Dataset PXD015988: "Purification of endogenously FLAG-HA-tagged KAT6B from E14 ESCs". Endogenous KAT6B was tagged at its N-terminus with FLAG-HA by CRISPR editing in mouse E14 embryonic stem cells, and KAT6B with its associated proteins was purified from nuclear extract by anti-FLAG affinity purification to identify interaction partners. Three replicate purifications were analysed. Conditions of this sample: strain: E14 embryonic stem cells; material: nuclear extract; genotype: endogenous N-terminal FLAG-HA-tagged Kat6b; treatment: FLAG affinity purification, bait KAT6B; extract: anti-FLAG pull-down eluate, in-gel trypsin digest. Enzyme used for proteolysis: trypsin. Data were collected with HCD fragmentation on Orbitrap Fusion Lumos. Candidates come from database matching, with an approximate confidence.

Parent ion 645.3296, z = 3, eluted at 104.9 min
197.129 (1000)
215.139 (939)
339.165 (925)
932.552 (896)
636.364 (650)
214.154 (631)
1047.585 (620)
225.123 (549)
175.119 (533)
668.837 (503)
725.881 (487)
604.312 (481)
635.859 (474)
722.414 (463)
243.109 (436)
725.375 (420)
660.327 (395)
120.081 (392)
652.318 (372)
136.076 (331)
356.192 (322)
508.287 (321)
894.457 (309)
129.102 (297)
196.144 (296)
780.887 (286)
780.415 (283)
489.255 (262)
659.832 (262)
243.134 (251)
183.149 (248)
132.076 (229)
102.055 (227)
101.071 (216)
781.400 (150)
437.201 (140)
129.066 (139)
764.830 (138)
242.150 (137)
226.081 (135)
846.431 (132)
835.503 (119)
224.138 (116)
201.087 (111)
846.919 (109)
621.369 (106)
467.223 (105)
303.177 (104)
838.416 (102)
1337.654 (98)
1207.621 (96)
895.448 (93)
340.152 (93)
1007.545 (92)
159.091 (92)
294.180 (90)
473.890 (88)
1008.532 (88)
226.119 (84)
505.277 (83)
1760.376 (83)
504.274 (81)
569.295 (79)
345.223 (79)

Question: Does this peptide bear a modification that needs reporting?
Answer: Nope.

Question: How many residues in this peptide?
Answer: Residue count: 15.

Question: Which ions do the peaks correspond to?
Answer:
m/z 175.12: y1 +R
m/z 303.18: y2 +Q
m/z 489.26: y3 +W
m/z 652.32: y4 +Y
m/z 780.42: y5 +K
m/z 894.46: y6 +N
m/z 1007.55: y7 +L
m/z 504.27: y7^2+
m/z 1207.62: y9 +AE
m/z 604.31: y9^2+
m/z 668.84: y10^2+ +E
m/z 725.38: y11^2+ +I
m/z 846.43: y13^2+ +NQ
m/z 243.13: b2 +EL
m/z 659.83: y10-H2O^2+
m/z 660.33: y10-NH3^2+
m/z 780.89: y12-NH3^2+
m/z 225.12: b2-H2O
m/z 339.17: b3-H2O
m/z 340.15: b3-NH3
m/z 467.22: b4-H2O
m/z 102.06: a1
m/z 215.14: a2
m/z 201.09: internal EA
m/z 243.11: internal NQ
m/z 356.19: internal LNQ
m/z 101.07: Q immonium
m/z 136.08: Y immonium
m/z 159.09: W immonium
m/z 725.88: y11^2+ iso1

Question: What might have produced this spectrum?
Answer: ELNQIEAELNKYWQR
Estimated probability: 99%
Probably co-isolated: QLDPLTIYGIR (2+), giving b2 242.15, y3 345.22, y4 508.29, y5 621.37, y7 835.50, y8 932.55, y9 1047.59